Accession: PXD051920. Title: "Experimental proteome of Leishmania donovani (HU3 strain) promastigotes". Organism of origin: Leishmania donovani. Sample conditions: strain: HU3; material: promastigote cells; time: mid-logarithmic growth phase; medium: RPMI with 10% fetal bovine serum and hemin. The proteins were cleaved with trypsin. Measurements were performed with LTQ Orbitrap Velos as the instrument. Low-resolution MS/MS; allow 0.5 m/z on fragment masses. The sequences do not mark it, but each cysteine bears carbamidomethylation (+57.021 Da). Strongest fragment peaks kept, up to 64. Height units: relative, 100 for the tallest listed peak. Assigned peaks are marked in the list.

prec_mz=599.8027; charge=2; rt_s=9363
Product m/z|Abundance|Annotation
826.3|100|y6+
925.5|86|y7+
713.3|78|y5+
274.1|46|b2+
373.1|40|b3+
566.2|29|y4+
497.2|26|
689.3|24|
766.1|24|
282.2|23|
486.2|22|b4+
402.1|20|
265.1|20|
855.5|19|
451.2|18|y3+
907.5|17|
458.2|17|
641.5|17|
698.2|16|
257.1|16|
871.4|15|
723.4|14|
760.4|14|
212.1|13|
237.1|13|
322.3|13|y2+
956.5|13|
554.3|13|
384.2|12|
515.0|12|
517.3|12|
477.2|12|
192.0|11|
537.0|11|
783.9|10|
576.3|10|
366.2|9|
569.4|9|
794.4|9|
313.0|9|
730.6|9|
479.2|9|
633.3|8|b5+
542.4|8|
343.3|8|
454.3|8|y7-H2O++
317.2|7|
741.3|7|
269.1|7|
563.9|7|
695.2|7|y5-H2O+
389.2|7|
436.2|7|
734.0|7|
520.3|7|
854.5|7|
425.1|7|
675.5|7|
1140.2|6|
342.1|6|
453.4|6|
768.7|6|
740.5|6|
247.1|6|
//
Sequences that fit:
1. LCVLFDEFR, 99%
PTMs: only the fixed ones; Chemical formula: C55H83N13O15S; Monoisotopic mass: 1197.5852 Da; Precursor error: +4.7 ppm; Share of listed intensity explained: 43%; Bonds covered: 6 of 8; Observed mass: 1197.591 Da; Stretches of unproven order: L1-C2, F8-R9